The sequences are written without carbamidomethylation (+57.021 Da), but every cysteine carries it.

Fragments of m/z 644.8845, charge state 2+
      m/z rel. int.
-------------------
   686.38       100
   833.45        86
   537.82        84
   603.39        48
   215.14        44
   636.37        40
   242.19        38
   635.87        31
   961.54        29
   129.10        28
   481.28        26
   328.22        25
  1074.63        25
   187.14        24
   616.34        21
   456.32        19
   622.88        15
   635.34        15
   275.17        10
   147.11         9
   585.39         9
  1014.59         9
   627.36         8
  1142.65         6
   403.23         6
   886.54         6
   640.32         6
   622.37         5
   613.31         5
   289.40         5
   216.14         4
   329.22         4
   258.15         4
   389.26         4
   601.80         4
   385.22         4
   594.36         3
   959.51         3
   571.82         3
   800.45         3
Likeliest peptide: TILKFPSVQQK
Confidence in the match: 0.99
Competing matches: none found
Mods: none
Molecular formula: C60H101N15O16
Calculated monoisotopic mass: 1287.7551 Da
Share of listed intensity explained: 83%
Bond coverage: 8 of 10
Neutral mass: 1287.754 Da
Stretches of unproven order: P6-V8
Annotation:
| m/z | ion |
|---|---|
| 686.38 | y6 |
| 833.45 | y7 |
| 537.82 | y9(2+) |
| 603.39 | b5 |
| 215.14 | b2 |
| 636.37 | precursor-NH3(2+) |
| 242.19 | int LK |
| 961.54 | y8 |
| 129.10 | y1-H2O |
| 481.28 | y8(2+) |
| 328.22 | b3 |
| 1074.63 | y9 |
| 187.14 | a2 |
| 456.32 | b4 |
| 275.17 | y2 |
| 147.11 | y1 |
| 1014.59 | b9 |
| 1142.65 | b10 |
| 403.23 | y3 |
| 886.54 | b8 |
| 258.15 | y2-NH3 |
| 389.26 | int LKF |
| 385.22 | y3-H2O |
| 594.36 | y10(2+) |

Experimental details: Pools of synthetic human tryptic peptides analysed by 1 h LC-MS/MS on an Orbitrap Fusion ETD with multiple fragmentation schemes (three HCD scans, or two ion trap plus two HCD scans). Fragmentation type: HCD. These are synthetic peptides, not a digest.